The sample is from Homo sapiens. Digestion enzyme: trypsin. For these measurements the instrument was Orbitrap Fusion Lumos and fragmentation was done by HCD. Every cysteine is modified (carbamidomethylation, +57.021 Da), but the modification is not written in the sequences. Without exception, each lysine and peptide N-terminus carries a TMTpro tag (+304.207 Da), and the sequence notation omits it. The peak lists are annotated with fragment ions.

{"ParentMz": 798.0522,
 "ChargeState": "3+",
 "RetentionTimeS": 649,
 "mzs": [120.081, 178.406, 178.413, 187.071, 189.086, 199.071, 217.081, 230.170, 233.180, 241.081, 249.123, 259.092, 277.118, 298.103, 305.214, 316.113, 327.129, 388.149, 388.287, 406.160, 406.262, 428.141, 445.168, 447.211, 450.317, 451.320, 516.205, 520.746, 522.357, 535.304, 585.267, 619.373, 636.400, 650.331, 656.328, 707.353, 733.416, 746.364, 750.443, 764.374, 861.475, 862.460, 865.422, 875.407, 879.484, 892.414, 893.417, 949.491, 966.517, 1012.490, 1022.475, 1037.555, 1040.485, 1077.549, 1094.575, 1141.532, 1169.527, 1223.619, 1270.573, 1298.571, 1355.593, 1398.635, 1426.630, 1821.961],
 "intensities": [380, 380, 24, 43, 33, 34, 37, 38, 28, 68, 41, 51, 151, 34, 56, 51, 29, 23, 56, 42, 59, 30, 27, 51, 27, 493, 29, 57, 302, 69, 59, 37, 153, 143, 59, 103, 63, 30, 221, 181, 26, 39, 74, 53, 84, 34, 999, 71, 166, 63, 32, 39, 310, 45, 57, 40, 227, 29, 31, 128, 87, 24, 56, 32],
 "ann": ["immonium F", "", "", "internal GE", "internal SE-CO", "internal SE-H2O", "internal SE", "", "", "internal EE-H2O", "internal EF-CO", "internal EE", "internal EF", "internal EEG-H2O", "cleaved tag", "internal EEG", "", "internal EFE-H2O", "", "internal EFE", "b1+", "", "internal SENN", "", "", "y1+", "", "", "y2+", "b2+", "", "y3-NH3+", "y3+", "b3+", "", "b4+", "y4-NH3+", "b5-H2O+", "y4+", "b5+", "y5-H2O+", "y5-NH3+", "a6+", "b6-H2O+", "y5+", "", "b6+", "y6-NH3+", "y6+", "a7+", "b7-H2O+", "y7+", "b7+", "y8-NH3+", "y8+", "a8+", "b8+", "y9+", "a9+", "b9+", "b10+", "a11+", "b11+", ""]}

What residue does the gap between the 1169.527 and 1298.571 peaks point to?
Between the peaks lies a gap of 129.044, matching glutamate (E), for which the residue mass is 129.043.

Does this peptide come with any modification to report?
Nope.

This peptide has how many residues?
It has 17 residues.

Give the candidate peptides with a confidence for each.
TEDGGEFEEGASENNAK
Confidence in the match: 0.99
Not ruled out: -

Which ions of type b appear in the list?
b1, b2, b3, b4, b5, b6, b7, b8, b9, b10 and b11.